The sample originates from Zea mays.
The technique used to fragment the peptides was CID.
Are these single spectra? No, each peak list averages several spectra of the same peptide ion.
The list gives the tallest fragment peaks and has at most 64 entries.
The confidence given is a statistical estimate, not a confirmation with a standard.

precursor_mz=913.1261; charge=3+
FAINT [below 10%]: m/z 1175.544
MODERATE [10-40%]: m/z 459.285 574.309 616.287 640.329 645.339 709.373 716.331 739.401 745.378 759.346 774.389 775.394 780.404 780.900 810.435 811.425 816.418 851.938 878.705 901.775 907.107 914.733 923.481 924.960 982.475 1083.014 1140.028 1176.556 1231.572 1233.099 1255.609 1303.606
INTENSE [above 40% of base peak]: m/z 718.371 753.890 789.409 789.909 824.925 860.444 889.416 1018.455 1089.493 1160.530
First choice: VQTGPQKPSPLSSQAAAAEDEADALQK (very strong)
Formula: C115H189N33O44 | Theoretical neutral mass: 2736.3566 Da | Bonds covered: 14 of 26 | Order not fixed by the main ion series: V1-Q2, T3-K7, P8-S9, P10-S12, S13-Q14, E21-A22, L25-K27
Marked peaks:
b16++ 13C 789.909
b17++ 824.925
b15++ 753.890
b16++ 789.409
y10+ 1089.493
y9+ 1018.455
y11+ 1160.530
b18++ 860.444
y8+ 889.416
b14++ 718.371
y12+ 1231.572
b19++ 924.960
y4+ 459.285
precursor-H2O+++ 907.107
b20++ 982.475
b9+ 923.481
b17-NH3++ 816.418
y5+ 574.309
b14-H2O++ 709.373
y15++ 759.346
b23++ 1140.028
b7+ 739.401
b16-NH3++ 780.900
y7+ 774.389
b15-NH3++ 745.378
b16-H2O++ 780.404
y25++ 1255.609
b18-NH3++ 851.938
y12++ 616.287
b24++ 1175.544